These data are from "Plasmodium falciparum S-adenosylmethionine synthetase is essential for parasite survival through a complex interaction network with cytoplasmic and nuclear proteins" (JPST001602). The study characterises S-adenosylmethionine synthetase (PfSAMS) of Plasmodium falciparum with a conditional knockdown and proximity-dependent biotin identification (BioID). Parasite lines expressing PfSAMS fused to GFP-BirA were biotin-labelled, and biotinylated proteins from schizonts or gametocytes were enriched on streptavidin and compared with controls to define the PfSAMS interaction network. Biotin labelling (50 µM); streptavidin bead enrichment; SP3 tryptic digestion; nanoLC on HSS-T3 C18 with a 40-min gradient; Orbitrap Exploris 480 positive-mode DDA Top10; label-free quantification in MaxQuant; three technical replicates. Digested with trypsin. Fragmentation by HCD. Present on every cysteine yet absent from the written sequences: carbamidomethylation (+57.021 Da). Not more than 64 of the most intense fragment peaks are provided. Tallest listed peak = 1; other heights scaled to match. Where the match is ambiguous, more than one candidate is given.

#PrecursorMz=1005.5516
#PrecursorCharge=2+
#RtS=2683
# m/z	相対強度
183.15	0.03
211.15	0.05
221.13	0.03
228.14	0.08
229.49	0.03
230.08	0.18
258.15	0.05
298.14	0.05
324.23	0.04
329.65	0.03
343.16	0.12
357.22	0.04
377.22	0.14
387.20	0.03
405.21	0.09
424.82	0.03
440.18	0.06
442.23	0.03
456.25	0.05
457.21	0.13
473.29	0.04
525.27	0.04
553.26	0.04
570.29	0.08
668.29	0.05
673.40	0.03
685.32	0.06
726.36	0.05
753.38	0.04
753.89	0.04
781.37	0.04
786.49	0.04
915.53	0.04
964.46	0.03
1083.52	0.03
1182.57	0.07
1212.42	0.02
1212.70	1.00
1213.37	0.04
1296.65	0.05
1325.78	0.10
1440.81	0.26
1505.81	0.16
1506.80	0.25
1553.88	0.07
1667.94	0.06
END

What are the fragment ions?
473.29,y4+
673.40,y6+
786.49,y7+
915.53,y8+
1212.70,y11+
1325.78,y12+
1440.81,y13+
1667.94,y15+
230.08,b2+
343.16,b3+
457.21,b4+
570.29,b5+
685.32,b6+
440.18,b4-NH3+
553.26,b5-NH3+
668.29,b6-NH3+
781.37,b7-NH3+
183.15,internal IP-CO
211.15,internal IP
228.14,internal NL
456.25,internal LNID

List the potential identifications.
* DNLNIDIPSLELSIANIR - very strong

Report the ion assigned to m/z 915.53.
You are looking at y8+ at m/z 915.53, which corresponds to the last 8 residues (ELSIANIR), charge 1+.

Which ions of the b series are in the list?
b2, b3, b4, b5 and b6.

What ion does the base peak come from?
m/z 1212.70 = y11+; the last 11 residues (PSLELSIANIR), charge 1+.

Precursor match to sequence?
The calculated m/z comes out at 1005.5469, for an error of +4.6 ppm.